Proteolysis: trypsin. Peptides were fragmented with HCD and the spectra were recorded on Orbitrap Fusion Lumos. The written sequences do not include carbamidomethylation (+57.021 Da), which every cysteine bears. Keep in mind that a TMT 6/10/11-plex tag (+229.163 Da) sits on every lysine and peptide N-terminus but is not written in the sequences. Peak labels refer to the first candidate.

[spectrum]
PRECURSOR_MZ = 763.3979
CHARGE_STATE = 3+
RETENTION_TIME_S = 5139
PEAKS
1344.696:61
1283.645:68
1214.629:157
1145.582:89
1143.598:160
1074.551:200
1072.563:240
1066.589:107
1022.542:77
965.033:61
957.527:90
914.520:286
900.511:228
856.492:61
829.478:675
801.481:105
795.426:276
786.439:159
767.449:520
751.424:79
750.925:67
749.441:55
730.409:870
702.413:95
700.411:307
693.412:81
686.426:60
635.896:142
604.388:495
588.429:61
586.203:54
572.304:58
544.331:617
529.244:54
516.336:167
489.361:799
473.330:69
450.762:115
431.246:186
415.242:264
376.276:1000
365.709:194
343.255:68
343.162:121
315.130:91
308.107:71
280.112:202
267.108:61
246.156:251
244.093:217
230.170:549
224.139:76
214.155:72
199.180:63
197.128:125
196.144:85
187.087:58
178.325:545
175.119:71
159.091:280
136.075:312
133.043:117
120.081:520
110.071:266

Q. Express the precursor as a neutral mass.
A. A neutral mass of 2287.172 Da follows from (m/z − 1.00728) × 3.

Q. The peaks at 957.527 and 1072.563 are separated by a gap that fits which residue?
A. The residue matching the gap of 115.036 is aspartate (D), residue mass 115.027.

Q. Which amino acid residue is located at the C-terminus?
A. The residue is lysine (K).

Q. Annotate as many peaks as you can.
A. y1 +K at 376.276 | y2 +I at 489.361 | y3 +D at 604.388 | y4 +Y at 767.449 | y5 +F at 914.520 | y6 +C at 1074.551 | y7 +A at 1145.582 | b2 +SN at 431.246 | b3 +I at 544.331 | b4 +W at 730.409 | b5 +V at 829.478 | b6 +A at 900.511 | b7 +G at 957.527 | b8 +D at 1072.563 | b9 +A at 1143.598 | b10 +A at 1214.629 | y4-H2O at 749.441 | a3 at 516.336 | a4 at 702.413 | a5 at 801.481 | AGD internal at 244.093 | CF-CO internal at 280.112 | CF internal at 308.107 | AGDA internal at 315.130 | VAGD internal at 343.162 | Imm-F at 120.081 | Imm-C(cam) at 133.043 | Imm-Y at 136.075 | Imm-W at 159.091 | intact tag at 230.170

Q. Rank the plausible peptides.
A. SNIWVAGDAACFYDIK (confidence 99%)

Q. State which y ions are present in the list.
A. y1, y2, y3, y4, y5, y6 and y7.